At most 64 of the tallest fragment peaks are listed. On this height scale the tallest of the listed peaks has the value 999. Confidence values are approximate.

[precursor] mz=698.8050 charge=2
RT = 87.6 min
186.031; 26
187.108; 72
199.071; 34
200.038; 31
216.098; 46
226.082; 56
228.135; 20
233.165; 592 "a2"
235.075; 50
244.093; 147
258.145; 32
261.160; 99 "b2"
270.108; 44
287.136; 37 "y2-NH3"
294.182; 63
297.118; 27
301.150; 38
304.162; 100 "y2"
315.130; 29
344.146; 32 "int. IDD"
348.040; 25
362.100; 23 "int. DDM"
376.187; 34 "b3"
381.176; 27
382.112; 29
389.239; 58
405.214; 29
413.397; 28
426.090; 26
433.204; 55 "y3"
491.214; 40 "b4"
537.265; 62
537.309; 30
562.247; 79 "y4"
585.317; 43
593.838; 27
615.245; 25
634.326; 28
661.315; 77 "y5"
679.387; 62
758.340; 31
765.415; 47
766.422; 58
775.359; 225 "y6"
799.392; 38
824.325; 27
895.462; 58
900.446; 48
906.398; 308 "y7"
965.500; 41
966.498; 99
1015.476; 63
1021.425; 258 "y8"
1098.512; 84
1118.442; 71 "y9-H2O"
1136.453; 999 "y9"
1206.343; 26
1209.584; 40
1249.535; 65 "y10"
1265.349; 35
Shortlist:
  FIDDMNVEEER: secure
PTMs: none
Theoretical neutral mass: 1395.5976 Da
Share of listed intensity explained: 62%
Organism: Chlorobaculum tepidum
Residues whose order the peaks leave open: E10-R11
Another precursor seems to contribute: SM[Oxidation]M[Oxidation]DTVYNEFK [z=2] - b2 235.075, y2 294.182, b3 382.112, y4 537.265, y7 900.446, y8 1015.476

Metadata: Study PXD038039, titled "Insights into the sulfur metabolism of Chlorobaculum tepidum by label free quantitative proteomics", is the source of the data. Sample origin: Chlorobaculum tepidum TLS. Sample details: material: whole cell lysate; time: 40 hours post incubation. Digest: trypsin. Fragmentation method: HCD.